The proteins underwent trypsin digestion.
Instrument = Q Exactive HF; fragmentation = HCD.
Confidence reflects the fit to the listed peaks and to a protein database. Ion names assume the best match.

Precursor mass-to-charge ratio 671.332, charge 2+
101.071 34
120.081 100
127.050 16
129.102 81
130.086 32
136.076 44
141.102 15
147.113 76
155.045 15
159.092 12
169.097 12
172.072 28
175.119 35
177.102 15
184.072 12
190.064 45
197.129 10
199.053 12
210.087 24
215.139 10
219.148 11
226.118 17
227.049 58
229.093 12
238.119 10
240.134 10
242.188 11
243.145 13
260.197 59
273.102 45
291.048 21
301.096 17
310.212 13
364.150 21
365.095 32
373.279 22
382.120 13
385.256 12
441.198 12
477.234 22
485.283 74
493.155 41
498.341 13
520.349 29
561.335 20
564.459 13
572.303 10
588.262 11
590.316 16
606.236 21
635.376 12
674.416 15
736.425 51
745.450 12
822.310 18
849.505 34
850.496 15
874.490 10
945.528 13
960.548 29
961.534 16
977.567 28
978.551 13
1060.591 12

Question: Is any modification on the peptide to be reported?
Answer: Reportable modification: yes; carbamidomethylation on the N-terminus, carbamidomethylation on C1 and oxidation on M2.

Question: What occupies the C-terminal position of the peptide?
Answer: Residue: lysine (K).

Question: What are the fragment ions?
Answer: y1 = 147.113 | y2 = 260.197 | y3 = 373.279 | y4 = 520.349 | y5 = 635.376 | y6 = 736.425 | y7 = 849.505 | y8 = 977.567 | b2 = 365.095 | b3 = 493.155 | b4 = 606.236 | b6 = 822.310 | y1-H2O = 129.102 | y1-NH3 = 130.086 | y2-H2O = 242.188 | y8-NH3 = 960.548 | b2-CH4SO = 301.096 | a1 = 190.064 | internal TDF = 364.150 | internal LTDF = 477.234 | imm. Q = 101.071 | imm. F = 120.081

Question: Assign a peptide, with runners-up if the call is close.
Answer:
* [Carbamidomethyl]-C[Carbamidomethyl]M[Oxidation]QLTDFILK [90%]

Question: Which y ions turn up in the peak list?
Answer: y1, y2, y3, y4, y5, y6, y7 and y8.

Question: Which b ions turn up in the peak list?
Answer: b2, b3, b4 and b6.